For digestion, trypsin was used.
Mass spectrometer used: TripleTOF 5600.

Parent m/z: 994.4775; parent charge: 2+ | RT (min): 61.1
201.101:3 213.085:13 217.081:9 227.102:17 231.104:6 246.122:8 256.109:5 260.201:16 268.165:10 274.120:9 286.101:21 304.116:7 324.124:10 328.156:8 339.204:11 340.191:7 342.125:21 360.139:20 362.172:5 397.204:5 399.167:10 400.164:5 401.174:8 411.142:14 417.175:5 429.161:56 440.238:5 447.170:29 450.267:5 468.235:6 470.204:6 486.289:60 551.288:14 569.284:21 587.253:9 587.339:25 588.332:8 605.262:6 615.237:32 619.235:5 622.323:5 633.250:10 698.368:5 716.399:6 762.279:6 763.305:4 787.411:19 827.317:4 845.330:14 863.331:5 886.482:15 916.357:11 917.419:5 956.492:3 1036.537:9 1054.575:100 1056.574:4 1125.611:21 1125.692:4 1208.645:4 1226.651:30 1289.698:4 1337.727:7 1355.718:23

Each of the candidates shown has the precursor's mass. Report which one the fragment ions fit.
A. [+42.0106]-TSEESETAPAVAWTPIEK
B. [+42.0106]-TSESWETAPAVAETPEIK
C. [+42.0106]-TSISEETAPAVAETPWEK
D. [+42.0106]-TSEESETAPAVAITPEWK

Candidate B. The b and y ion matches total 3 for A, 13 for B, 0 for C and 1 for D.

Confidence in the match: 99%
Ions assigned: 486.289 [y4] | 587.339 [y5] | 787.411 [y7] | 886.482 [y8] | 1054.575 [y10] | 1125.611 [y11] | 1226.651 [y12] | 1355.718 [y13] | 360.139 [b3] | 447.170 [b4] | 633.250 [b5] | 762.279 [b6] | 863.331 [b7] | 698.368 [y6-H2O] | 1208.645 [y12-H2O] | 213.085 [b2-H2O] | 342.125 [b3-H2O] | 429.161 [b4-H2O] | 615.237 [b5-H2O] | 845.330 [b7-H2O] | 916.357 [b8-H2O] | 217.081 [SE internal] | 227.102 [PE internal] | 268.165 [PAV internal] | 339.204 [APAV internal] | 399.167 [WET-H2O internal] | 417.175 [WET internal]